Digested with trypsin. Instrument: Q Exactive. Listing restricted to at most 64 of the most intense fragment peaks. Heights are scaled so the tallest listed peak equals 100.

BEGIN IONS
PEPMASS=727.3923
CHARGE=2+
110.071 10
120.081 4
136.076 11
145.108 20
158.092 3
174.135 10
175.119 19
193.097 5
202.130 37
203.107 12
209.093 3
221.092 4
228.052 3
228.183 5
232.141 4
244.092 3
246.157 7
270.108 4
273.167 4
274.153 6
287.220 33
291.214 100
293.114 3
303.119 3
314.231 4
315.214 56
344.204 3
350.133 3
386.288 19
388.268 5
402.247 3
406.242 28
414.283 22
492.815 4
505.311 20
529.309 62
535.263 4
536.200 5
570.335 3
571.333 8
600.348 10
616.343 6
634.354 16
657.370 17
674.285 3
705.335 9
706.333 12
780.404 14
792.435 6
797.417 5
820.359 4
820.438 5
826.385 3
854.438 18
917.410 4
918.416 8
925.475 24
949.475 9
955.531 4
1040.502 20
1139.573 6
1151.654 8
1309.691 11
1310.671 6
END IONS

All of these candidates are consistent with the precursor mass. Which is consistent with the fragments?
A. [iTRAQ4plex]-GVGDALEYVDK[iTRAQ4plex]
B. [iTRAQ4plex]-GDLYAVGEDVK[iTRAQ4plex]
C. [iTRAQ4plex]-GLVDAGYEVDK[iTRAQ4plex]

[iTRAQ4plex]-GLVDAGYEVDK[iTRAQ4plex], option C. Matched b and y fragment ions: 7 for A, 6 for B and 17 for C.

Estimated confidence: 99%
Annotated peaks:
291.214 → y(1)
406.242 → y(2)
505.311 → y(3)
634.354 → y(4)
797.417 → y(5)
854.438 → y(6)
925.475 → y(7)
1040.502 → y(8)
1139.573 → y(9)
202.130 → b(1)
315.214 → b(2)
414.283 → b(3)
529.309 → b(4)
600.348 → b(5)
657.370 → b(6)
820.438 → b(7)
949.475 → b(8)
616.343 → y(4)-H2O
174.135 → a(1)
287.220 → a(2)
386.288 → a(3)
792.435 → a(7)
193.097 → internal GY-CO
221.092 → internal GY
244.092 → internal DAG
293.114 → internal YE
350.133 → internal GYE
136.076 → Y immonium
145.108 → intact tag